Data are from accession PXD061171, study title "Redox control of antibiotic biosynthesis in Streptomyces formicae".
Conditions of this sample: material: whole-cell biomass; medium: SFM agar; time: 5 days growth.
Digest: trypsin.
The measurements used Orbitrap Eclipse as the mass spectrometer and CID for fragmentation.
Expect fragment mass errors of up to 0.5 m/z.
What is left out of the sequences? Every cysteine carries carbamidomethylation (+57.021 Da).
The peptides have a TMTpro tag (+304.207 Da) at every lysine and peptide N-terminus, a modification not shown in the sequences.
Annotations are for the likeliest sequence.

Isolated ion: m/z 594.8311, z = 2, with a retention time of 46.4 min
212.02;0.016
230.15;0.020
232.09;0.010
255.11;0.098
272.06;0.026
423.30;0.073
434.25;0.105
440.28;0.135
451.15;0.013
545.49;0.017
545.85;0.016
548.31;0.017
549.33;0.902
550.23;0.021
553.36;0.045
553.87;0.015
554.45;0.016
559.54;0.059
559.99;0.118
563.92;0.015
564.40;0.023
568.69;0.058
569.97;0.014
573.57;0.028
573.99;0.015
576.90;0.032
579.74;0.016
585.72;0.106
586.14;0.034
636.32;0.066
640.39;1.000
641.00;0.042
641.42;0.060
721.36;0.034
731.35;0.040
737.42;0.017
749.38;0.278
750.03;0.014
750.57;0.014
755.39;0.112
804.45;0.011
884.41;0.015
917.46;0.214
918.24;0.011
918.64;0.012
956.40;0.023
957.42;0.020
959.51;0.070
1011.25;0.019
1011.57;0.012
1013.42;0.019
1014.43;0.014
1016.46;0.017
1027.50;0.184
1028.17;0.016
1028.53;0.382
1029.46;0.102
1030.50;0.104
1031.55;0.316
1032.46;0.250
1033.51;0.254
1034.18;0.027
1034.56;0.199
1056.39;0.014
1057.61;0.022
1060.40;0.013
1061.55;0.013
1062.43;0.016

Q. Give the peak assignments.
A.
* 272.06 = y2 +PR
* 440.28 = y4 +PA
* 553.36 = y5 +I
* 640.39 = y6 +S
* 755.39 = y7 +D
* 434.25 = b1 +E
* 549.33 = b2 +D
* 636.32 = b3 +S
* 749.38 = b4 +I
* 917.46 = b6 +PA
* 255.11 = y2-17
* 423.30 = y4-17
* 731.35 = b4-18
* 721.36 = a4
* 585.72 = precursor-18^2+
* 550.23 = b2 13C

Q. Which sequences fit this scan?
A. EDSIPAPR
Match probability: 99%
Also possible: n/a

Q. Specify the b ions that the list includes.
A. b1, b2, b3, b4 and b6.

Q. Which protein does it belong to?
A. Oligopeptide transport system permease protein OppB (KY5_5214, A0A291QF49), residues 8 to 15.

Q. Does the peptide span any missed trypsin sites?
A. There are none.